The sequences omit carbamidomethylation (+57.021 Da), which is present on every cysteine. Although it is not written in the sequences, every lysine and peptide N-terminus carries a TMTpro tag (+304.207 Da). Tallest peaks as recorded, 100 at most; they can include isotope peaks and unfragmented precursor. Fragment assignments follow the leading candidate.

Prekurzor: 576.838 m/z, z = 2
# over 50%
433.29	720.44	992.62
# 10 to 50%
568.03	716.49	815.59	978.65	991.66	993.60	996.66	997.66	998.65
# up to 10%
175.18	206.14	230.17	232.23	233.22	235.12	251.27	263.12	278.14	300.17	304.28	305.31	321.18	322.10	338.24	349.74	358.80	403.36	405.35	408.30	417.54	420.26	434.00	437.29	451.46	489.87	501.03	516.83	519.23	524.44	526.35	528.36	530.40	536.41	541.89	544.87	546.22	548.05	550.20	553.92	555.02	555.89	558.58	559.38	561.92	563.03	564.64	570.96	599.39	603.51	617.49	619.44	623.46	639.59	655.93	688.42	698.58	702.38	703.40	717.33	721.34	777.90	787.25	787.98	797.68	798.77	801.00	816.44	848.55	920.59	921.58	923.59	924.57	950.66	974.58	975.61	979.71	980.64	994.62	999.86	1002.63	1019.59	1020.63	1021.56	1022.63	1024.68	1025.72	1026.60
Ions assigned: 175.18 is y1, 321.18 is y2-NH3, 338.24 is y2, 405.35 is a1, 420.26 is y3-NH3, 433.29 is b1, 437.29 is y3, 568.03 is p-H2O 2+, 599.39 is b3-H2O, 617.49 is b3, 716.49 is b4, 717.33 is b4 M+1, 720.44 is y6, 721.34 is y6 M+1, 815.59 is b5, 816.44 is b5 M+1, 950.66 is a6, 978.65 is b6, 979.71 is b6 M+1
ID: QPSVVYR, probability 95%
PTMs: only the fixed ones; Formula: C46[13C]7H86N12[15N]2O14; Explained intensity: 40%; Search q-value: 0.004; Taxon: Streptomyces venezuelae; Order taken from the database: P2-S3

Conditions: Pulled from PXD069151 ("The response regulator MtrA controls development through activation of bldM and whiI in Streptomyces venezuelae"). The sample under study is from Streptomyces venezuelae. The study asks how the response regulator MtrA controls development in Streptomyces venezuelae, whose deletion mutant is bald on R2YE but sporulates on MYM agar. Wild-type and mtrA deletion strains were grown on MYM or R2YE (without glucose) agar and compared by TMT-multiplexed proteomics. Experimental condition: strain: NRRL B-65442; material: mycelium from agar colonies; time: 5 days; mixed channels: wild type and mtrA deletion, each on MYM agar and R2YE agar; genome: NZ_CP018074.1. For digestion, trypsin was used. Mass spectrometer Orbitrap Eclipse, fragmentation CID. Low-resolution MS/MS; allow 0.5 m/z on fragment masses.